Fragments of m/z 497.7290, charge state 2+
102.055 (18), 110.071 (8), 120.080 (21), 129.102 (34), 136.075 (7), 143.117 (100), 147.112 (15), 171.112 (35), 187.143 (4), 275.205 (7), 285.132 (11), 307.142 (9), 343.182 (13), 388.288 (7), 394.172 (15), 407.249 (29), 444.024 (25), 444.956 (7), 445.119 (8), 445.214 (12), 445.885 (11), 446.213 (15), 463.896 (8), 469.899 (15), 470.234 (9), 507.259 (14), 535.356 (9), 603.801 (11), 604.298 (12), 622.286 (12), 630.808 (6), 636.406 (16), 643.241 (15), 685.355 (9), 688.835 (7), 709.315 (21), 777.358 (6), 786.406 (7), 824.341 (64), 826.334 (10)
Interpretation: GLDSDLSC[Carbamidomethyl]K, very strong, 99%
Mods: carbamidomethylation on C8; Theoretical neutral mass: 993.4437 Da; Precursor error: -0.3 ppm; Intensity explained: 48%; Bond coverage: 7 of 8; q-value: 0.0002; From protein: Pigment epithelium-derived factor (SERPINF1, P36955); Protein positions: 254-262; Species: Homo sapiens; Measured neutral mass: 993.443 Da; Stretches of unproven order: G1-L2
Peak annotations:
m/z 147.11: y1
m/z 307.14: y2
m/z 394.17: y3
m/z 507.26: y4
m/z 622.29: y5
m/z 709.32: y6
m/z 824.34: y7
m/z 171.11: b2
m/z 129.10: y1-H2O
m/z 143.12: a2

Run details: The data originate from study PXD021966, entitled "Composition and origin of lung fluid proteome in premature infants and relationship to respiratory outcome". Sample: Homo sapiens. Sample details: material: tracheal aspirate; clinical group: intubated premature infant with lung injury. The peptides come from proteins digested with trypsin. Fragmentation by HCD; spectra measured on Q Exactive.